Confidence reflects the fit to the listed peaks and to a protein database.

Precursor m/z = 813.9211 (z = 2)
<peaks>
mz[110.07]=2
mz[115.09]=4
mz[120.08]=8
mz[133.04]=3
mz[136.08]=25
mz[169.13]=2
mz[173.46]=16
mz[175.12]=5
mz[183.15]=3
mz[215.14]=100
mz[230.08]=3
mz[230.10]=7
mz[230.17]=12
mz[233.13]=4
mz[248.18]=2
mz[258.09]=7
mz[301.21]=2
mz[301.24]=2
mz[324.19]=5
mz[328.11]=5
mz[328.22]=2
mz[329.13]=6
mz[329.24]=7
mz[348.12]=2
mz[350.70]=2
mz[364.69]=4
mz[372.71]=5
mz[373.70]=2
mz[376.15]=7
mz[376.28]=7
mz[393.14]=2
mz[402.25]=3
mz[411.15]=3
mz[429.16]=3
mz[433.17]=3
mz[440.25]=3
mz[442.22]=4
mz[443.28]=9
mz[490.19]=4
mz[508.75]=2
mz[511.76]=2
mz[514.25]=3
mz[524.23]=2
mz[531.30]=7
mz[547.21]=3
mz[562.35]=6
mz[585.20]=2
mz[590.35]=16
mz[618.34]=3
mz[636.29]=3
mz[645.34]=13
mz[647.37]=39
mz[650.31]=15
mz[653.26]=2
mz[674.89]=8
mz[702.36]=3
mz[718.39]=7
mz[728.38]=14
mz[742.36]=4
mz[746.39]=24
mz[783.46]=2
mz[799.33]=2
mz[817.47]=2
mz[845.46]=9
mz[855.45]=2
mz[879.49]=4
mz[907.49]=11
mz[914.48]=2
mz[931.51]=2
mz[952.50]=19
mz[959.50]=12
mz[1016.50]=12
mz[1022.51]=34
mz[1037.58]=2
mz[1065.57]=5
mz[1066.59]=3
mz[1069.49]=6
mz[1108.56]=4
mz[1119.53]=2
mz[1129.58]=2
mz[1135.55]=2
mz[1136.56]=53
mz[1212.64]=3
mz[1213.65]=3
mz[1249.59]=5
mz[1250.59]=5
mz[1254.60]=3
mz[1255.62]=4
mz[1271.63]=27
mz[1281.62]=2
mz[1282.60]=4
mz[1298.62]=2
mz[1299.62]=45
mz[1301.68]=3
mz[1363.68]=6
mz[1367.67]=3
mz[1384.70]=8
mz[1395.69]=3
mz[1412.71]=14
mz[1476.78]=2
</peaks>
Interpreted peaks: 215.14 (y2), 328.22 (y3), 1298.62 (y11), 329.24 (b1), 443.28 (b2), 590.35 (b3), 647.37 (b4), 907.49 (b6), 1022.51 (b7), 1136.56 (b8), 1299.62 (b9), 1412.71 (b10), 1119.53 (b8-NH3), 1281.62 (b9-H2O), 1282.60 (b9-NH3), 301.24 (a1), 562.35 (a3), 879.49 (a6), 1108.56 (a8), 1271.63 (a9), 1384.70 (a10), 230.08 (int DN), 376.15 (int PYD), 393.14 (int YDN), 433.17 (int GPYD), 490.19 (int PYDN), 653.26 (int PYDNY), 120.08 (imm(F)), 136.08 (imm(Y)), 230.17 (cleaved tag)
Putative IDs:
- [TMT6plex]-VNFGPYDNYIPV [near certain]
PTMs: a TMT 6/10/11-plex tag on the N-terminus
Monoisotopic mass: 1625.8292 Da
Explained intensity: 57%
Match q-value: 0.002
Protein: Cylicin-2 (CYLC2, Q14093)
Cleavage: one end was not made by the enzyme

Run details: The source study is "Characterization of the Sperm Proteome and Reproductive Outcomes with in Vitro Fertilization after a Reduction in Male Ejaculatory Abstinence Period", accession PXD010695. Taxon: Homo sapiens. Sample conditions: material: sperm from semen; clinical group: normal. Proteolysis was carried out with trypsin. The instrument in this experiment was Orbitrap Fusion; ions were fragmented by HCD.